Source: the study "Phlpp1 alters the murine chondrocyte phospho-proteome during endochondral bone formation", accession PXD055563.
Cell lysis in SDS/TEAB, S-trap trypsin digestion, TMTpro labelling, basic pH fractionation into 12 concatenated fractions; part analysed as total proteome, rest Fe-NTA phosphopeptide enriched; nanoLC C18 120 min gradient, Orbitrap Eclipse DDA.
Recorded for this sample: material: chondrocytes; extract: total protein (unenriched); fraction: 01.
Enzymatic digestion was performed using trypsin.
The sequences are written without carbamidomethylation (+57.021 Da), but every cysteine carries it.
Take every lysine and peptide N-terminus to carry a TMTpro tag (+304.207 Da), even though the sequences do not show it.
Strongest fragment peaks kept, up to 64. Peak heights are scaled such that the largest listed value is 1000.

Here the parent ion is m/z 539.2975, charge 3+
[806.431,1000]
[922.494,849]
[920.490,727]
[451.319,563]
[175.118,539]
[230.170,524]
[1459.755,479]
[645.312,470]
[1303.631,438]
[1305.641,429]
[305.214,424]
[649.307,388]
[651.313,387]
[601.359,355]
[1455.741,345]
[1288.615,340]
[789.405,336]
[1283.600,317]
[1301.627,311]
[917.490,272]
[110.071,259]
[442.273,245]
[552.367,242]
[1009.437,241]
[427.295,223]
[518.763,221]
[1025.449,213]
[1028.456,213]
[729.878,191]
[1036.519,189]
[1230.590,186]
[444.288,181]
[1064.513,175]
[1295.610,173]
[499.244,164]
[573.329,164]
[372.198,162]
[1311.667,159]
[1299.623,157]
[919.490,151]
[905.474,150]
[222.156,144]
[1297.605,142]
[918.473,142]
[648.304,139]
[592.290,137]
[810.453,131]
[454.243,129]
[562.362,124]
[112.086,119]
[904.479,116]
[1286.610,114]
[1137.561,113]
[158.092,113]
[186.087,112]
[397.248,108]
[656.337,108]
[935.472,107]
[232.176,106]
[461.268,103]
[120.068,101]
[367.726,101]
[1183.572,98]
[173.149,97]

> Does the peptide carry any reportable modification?
Nope.

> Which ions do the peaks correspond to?
451.319 y(1)+ +K; 552.367 y(2)+ +T; 810.453 y(4)+ +EE; 806.431 b(4)+; 935.472 b(5)+ +E; 1064.513 b(6)+ +E; 1137.561 y(7)-H2O+; 573.329 b(2)-NH3+; 789.405 b(4)-NH3+; 562.362 a(2)+; 1036.519 a(6)+; 112.086 imm(R-NH3); 305.214 cleaved tag

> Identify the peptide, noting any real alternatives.
RETDEETK (confidence 98%)

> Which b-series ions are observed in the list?
b4, b5 and b6.

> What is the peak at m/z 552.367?
The ion observed at m/z 552.367 is y(2)+. It represents the last 2 residues (TK), charge 1+.